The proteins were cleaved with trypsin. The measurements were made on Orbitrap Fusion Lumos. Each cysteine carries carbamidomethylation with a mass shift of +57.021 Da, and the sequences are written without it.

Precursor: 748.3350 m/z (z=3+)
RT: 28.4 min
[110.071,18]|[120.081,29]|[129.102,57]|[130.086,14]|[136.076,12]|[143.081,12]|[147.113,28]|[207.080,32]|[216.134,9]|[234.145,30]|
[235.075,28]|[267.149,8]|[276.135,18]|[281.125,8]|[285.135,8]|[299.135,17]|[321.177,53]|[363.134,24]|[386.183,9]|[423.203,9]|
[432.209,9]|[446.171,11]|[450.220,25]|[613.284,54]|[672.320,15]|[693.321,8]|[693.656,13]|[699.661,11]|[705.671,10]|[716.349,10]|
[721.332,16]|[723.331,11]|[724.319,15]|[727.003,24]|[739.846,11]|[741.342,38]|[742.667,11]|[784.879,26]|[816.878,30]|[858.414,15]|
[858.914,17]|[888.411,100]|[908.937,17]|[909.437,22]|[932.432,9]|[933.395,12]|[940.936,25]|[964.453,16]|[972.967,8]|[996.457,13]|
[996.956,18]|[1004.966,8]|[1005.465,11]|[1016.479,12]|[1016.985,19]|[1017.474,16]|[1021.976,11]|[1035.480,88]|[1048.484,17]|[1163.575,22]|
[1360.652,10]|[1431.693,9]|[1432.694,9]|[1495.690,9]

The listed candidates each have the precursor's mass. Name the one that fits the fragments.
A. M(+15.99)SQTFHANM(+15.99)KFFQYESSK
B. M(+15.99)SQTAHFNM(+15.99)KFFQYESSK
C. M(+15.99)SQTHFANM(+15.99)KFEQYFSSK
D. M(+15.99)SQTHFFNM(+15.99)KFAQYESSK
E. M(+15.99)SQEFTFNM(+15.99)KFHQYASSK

Candidate A, M(+15.99)SQTFHANM(+15.99)KFFQYESSK.

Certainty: 99%
Assigned peaks: 888.411 = y7, 1035.480 = y8, 129.102 = y1-H2O, 613.284 = y5, 321.177 = y3, 741.342 = y6, 207.080 = a2, 816.878 = y13++, 234.145 = y2, 120.081 = imm F, 147.113 = y1, 235.075 = b2, 784.879 = y13-CH4SO++, 450.220 = y4, 940.936 = y15++, 727.003 = p-CH4SO+++, 363.134 = b3, 909.437 = y15-CH4SO++ 13C, 1163.575 = y9, 1016.985 = y17-CH4SO++ 13C, 110.071 = imm H, 996.956 = y16-NH3++ 13C, 276.135 = internal-M(+15.99)K, 908.937 = y15-CH4SO++, 1048.484 = y17++, 299.135 = b3-CH4SO, 1017.474 = y8-H2O, 724.319 = y6-NH3, 130.086 = y1-NH3, 996.457 = y16-NH3++, 933.395 = b8, 136.076 = imm Y, 1016.479 = y17-CH4SO++, 1005.465 = y16++ 13C, 446.171 = b4-H2O, 742.667 = p-NH3+++, 723.331 = y6-H2O, 1360.652 = y11-CH4SO, 1432.694 = y12-CH4SO 13C, 423.203 = internal-M(+15.99)KF, 1495.690 = y12, 432.209 = y4-H2O, 216.134 = y2-H2O, 386.183 = internal-TFH, 1431.693 = y12-CH4SO, 972.967 = y16-CH4SO++, 1004.966 = y16++, 285.135 = internal-FH